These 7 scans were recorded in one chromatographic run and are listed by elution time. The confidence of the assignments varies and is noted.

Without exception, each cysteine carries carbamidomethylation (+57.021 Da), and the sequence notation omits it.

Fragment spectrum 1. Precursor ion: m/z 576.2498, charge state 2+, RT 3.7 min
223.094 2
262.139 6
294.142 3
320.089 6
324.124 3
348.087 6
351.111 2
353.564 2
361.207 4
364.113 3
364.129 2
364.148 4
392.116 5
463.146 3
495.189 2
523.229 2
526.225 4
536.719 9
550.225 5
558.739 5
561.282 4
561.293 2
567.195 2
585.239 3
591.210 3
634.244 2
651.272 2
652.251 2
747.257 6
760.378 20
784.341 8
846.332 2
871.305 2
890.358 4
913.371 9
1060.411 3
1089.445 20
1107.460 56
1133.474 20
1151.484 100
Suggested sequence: THEAQAEVDK with an aluminium ion in place of three protons (+23.958 Da); the site is not settled - fairly confident, 90%
Protein's organism: Akkermansia muciniphila
Precursor neutral mass: 1150.485 Da
What each peak is: y2 at 262.139 | y3 at 361.207 | a3 at 364.113 | b3 at 392.116 | b4 at 463.146 | y5 at 561.293 | b5 at 591.210 | y7 at 760.378 | b8 at 890.358 | y8 at 913.371 | parent at 1151.484

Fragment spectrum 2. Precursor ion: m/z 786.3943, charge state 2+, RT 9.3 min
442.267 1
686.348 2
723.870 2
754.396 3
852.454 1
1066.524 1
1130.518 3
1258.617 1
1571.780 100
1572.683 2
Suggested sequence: AELKPGTEAGM[+15.9949]QAPR - doubtful, 35%; else AELKP[+15.9949]GTEAGMQAPR - doubtful, 20%; else none of these - tentative, 45%
Localization is not certain.
Precursor neutral mass: 1570.774 Da
What each peak is for the first candidate: b4 at 442.267 | y13 2+ at 686.348 | parent-CH4SO 2+ at 754.396 | y11-CH4SO at 1066.524 | y11 at 1130.518 | y12 at 1258.617 | parent at 1571.780

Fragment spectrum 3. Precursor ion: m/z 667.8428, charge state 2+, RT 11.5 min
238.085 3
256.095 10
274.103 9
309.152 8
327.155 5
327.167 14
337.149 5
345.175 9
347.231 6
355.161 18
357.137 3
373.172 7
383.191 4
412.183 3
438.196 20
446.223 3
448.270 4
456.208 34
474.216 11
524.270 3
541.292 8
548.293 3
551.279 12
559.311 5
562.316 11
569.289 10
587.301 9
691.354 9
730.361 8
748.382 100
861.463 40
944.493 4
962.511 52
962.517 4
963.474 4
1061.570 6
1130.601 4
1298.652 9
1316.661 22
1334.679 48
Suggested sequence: EGSVTLGENTTVK - confident, 99%
Modified residues: none
Chemical formula: C55H95N15O23
Intensity explained: 67%
Protein's organism: Akkermansia muciniphila
Precursor neutral mass: 1333.671 Da
Specificity: one end was not made by the enzyme
Residues the ladder does not order: E1-S3, T11-K13
What each peak is: b3-H2O at 256.095 | b3 at 274.103 | a4 at 345.175 | y3 at 347.231 | b4-H2O at 355.161 | b4 at 373.172 | a5 at 446.223 | y4 at 448.270 | b5-H2O at 456.208 | b5 at 474.216 | y5 at 562.316 | b6-H2O at 569.289 | b6 at 587.301 | y6 at 691.354 | y7-H2O at 730.361 | y7 at 748.382 | y8 at 861.463 | y9-H2O at 944.493 | y9 at 962.517 | y10 at 1061.570 | y11-H2O at 1130.601 | parent at 1334.679

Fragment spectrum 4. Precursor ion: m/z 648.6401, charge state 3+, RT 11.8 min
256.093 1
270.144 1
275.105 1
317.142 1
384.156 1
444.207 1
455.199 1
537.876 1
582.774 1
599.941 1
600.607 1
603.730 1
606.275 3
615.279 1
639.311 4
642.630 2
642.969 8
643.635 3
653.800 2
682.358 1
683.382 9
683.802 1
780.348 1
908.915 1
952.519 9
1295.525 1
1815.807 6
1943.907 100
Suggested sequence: RGPQAEAPVEEGPQLAEK plus a calcium ion in place of two protons (+37.947 Da), site not determined - tentative, 40%; else none of these - tentative, 60%
Precursor neutral mass: 1942.898 Da
What each peak is: y8 2+ at 455.199 | b6 at 639.311 | parent-H2O 3+ at 642.630 | parent-NH3 3+ at 642.969 | y7 at 780.348 | parent at 1943.907

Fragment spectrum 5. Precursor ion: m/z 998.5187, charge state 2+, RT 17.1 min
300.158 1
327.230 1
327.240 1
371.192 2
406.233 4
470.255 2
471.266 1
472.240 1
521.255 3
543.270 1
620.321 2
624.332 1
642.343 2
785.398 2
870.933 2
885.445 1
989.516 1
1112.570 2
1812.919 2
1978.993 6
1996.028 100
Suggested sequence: IAAVDATLENLHQVDTTGK - fairly confident, 90%
Modified residues: none
Chemical formula: C85H142N24O31
Intensity explained: 87%
Protein's organism: Akkermansia muciniphila
Precursor neutral mass: 1995.023 Da
Specificity: one end was not made by the enzyme
Residues the ladder does not order: I1-A3, V4-D5, A6-T7, L8-E9, N10-L11, H12-Q13, T16-K19
What each peak is: y4 at 406.233 | b5 at 470.255 | y5 at 521.255 | y6 at 620.321 | b7-H2O at 624.332 | b7 at 642.343 | y16 2+ at 870.933 | y8 at 885.445 | parent-H2O 2+ at 989.516 | y10 at 1112.570 | parent at 1996.028

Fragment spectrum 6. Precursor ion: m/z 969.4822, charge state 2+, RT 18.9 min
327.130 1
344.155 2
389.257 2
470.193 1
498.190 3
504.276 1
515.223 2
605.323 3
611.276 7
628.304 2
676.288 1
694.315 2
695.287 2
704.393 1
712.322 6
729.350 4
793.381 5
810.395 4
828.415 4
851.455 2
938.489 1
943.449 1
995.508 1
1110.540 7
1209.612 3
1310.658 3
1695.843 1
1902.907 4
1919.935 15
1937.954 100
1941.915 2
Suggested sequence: QNTGNLTVN[+0.9840]GSFVTDTLR - confident, 99%
Modified residues: deamidation on N9
Chemical formula: C81H132N24O31
Intensity explained: 83%
Protein's organism: Akkermansia muciniphila
Precursor neutral mass: 1936.950 Da
Residues the ladder does not order: Q1-N2, G4-N5, T16-R18
What each peak is: b3-NH3 at 327.130 | b3 at 344.155 | y3 at 389.257 | b5-NH3 at 498.190 | y4 at 504.276 | b5 at 515.223 | y5 at 605.323 | b6-NH3 at 611.276 | b6 at 628.304 | y6 at 704.393 | b7-NH3 at 712.322 | b7 at 729.350 | b8-H2O at 810.395 | b8 at 828.415 | y7 at 851.455 | y8 at 938.489 | b9 at 943.449 | y9 at 995.508 | y10 at 1110.540 | y11 at 1209.612 | y12 at 1310.658 | y16 at 1695.843 | parent at 1937.954

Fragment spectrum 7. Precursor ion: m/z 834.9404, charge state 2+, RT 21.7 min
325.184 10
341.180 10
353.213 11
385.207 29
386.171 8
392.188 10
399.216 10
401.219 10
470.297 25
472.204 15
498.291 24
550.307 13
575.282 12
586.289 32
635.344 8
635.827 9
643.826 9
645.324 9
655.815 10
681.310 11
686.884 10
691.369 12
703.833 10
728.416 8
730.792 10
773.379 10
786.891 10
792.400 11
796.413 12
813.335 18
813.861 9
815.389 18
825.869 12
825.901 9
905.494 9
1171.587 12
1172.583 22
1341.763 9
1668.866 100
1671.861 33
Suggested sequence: LGLDVPAPNLADW[+3.9949]QR - doubtful, 35%; else none of these - leaning, 65%
Precursor neutral mass: 1667.866 Da
What each peak is: a5 at 470.297 | b5 at 498.291 | y10 2+ at 586.289 | y11 2+ at 635.827 | y6 at 792.400 | y10 at 1171.587 | parent at 1668.866

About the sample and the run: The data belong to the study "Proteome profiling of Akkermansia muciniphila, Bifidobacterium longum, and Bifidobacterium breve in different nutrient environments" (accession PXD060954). This one is from Akkermansia muciniphila ATCC BAA-835. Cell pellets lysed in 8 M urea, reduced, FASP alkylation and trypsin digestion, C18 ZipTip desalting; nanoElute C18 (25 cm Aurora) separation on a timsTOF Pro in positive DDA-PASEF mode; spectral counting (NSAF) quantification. The enzyme used for digestion was trypsin. The spectra were recorded on timsTOF Pro.